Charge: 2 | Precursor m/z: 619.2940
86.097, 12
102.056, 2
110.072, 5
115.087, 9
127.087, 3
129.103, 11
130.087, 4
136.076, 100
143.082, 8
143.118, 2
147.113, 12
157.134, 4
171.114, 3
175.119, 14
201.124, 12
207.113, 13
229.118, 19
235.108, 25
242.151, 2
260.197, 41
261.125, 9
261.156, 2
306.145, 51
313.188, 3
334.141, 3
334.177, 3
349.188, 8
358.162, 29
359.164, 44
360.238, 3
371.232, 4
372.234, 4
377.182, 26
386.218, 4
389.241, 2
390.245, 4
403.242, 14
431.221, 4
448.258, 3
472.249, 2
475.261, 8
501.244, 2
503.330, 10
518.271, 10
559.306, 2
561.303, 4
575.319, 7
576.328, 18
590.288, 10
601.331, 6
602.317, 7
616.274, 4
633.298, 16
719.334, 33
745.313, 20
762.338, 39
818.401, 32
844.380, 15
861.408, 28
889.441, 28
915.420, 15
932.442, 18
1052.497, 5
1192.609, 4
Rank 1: AAYAVEDDGK[+43.0058]R
Estimated confidence: 0.90
Runners-up: none close
Molecular formula: C51H80N16O20 | Theoretical neutral mass: 1236.5735 Da | Mass error: -0.0 ppm | Share of listed intensity explained: 55% | Backbone bonds with an ion: 8 of 10 | Precursor neutral mass: 1236.573 Da | Residues whose order the peaks leave open: G9-K10
Peak labels:
- imm(E), 102.056
- a(2), 115.087
- imm(Y), 136.076
- b(2), 143.082
- int(AV-CO), 143.118
- int(AV), 171.114
- y(1), 175.119
- int(VE-CO), 201.124
- int(AY-CO), 207.113
- int(VE), 229.118
- int(AY), 235.108
- b(3), 306.145
- int(YAV), 334.177
- a(4), 349.188
- b(4), 377.182
- y(3)-NH3, 386.218
- y(3), 403.242
- y(4)-NH3, 501.244
- y(4), 518.271
- y(5)-NH3, 616.274
- y(5), 633.298
- y(6)-NH3, 745.313
- y(6), 762.338
- y(7)-NH3, 844.380
- y(7), 861.408
- y(8)-NH3, 915.420
- y(8), 932.442

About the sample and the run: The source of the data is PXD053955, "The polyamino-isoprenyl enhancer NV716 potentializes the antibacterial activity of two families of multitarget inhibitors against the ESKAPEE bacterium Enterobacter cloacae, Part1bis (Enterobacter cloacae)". The sample analysed here came from Enterobacter cloacae. Sample conditions: strain: ATCC 23355; material: cell lysate; extract: streptavidin enrichment of click-labelled proteins. Protease: trypsin. For these measurements the instrument was Q Exactive Plus. The peak lists were processed by MaxQuant, which moves fragments of known charge to their 1+ m/z.